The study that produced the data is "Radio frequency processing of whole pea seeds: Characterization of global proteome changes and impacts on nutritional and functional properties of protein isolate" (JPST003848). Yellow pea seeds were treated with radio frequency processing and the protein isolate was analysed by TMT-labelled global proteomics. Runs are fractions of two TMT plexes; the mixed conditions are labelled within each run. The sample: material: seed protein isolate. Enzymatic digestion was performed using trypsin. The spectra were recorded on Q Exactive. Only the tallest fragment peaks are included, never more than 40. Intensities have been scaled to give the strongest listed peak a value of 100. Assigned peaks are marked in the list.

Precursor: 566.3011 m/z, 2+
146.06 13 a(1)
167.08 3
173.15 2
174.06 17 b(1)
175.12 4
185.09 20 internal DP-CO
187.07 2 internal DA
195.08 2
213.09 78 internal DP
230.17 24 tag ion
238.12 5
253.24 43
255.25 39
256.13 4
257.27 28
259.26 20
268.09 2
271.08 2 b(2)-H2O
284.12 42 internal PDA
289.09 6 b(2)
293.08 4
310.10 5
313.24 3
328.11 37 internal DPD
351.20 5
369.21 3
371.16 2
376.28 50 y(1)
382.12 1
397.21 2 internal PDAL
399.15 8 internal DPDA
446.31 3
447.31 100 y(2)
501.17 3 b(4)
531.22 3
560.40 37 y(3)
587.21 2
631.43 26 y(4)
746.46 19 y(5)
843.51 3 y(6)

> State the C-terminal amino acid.
Lysine [K].

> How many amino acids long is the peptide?
8 residues.

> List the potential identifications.
(ac)-MDPDALAK(tmt)
Posterior probability: 0.99
Other candidates: none in contention

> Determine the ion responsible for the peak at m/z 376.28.
The m/z 376.28 peak is y(1), meaning the last residue (K), charge 1+.

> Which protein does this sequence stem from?
Nuclear transport factor 2B (KIW84_052903, A0A9D4WNU8, Pisum sativum), residues 1 to 8; number of other genes with the same peptide: 1.

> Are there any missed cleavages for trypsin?
No site was missed.

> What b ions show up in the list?
b1, b2 and b4.